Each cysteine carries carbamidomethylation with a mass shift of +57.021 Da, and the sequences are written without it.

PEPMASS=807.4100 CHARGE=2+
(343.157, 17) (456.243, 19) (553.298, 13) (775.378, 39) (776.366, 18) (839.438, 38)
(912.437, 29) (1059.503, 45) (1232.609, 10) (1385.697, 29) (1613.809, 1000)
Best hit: LDNIVFHPK(+86.04)ECR (0.75); else something else (0.25)
Observed mass: 1612.805 Da
Identified fragments: b_3 = 343.157 | b_4 = 456.243 | y_5 = 775.378 | b_7 = 839.438 | y_6 = 912.437 | y_7 = 1059.503 | y_10 = 1385.697 | prec = 1613.809

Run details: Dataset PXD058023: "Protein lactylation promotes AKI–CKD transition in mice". Species of origin: Mus musculus. The sample: material: kidney. Proteins were cut into peptides with trypsin. For these measurements the instrument was timsTOF Pro. Charge deconvolution was applied to those fragments whose charge was readable.